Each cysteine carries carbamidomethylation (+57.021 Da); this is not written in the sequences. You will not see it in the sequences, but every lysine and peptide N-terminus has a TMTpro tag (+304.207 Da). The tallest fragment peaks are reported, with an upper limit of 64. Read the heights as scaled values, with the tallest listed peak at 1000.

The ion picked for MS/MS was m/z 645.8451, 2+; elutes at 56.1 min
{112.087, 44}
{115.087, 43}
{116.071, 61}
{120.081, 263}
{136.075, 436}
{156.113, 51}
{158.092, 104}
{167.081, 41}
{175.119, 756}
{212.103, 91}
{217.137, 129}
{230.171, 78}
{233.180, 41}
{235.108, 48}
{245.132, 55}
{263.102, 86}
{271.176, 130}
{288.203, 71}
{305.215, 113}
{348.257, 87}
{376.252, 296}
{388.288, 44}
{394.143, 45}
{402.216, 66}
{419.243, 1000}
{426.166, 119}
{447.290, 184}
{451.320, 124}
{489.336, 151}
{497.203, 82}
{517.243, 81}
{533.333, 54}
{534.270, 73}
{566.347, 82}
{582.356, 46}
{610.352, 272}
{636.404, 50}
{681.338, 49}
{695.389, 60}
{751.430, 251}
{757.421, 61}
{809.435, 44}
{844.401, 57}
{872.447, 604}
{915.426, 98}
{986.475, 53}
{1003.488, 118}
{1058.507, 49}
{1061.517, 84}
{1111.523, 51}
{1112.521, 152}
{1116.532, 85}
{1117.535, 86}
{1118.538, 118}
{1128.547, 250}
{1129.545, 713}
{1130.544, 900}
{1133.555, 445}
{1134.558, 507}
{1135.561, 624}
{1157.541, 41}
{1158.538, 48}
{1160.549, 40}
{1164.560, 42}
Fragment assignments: 112.087 -> R-NH3 immonium, 120.081 -> F immonium, 136.075 -> Y immonium, 158.092 -> y1-NH3, 175.119 -> y1, 217.137 -> int MI-CO, 235.108 -> int AY, 245.132 -> int MI, 263.102 -> int FD, 271.176 -> y2-NH3, 288.203 -> y2, 305.215 -> cleaved tag, 348.257 -> a1, 376.252 -> b1, 394.143 -> int FDM, 402.216 -> y3-NH3, 419.243 -> y3, 426.166 -> int YFD, 447.290 -> b2, 497.203 -> int AYFD, 517.243 -> y4-NH3, 534.270 -> y4, 582.356 -> a3, 610.352 -> b3, 681.338 -> y5, 757.421 -> b4, 844.401 -> y6, 872.447 -> b5, 1003.488 -> b6
Peptide call: AAYFDMIR (prob. 99%)
Chemical formula: C53[13C]7H92N12[15N]2O15S | Mass error: -0.5 ppm | Matched intensity: 49% | Backbone bonds with an ion: 7 of 7 | Protein: Receptor-type tyrosine-protein phosphatase kappa (PTPRK, Q15262) | Neutral mass: 1289.676 Da | Stretches of unproven order: none

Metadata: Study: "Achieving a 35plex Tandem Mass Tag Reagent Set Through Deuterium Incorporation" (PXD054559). Sample species: Homo sapiens. Conditions of this sample: material: cells. The proteins were cleaved with trypsin. Note that fragmentation was by HCD.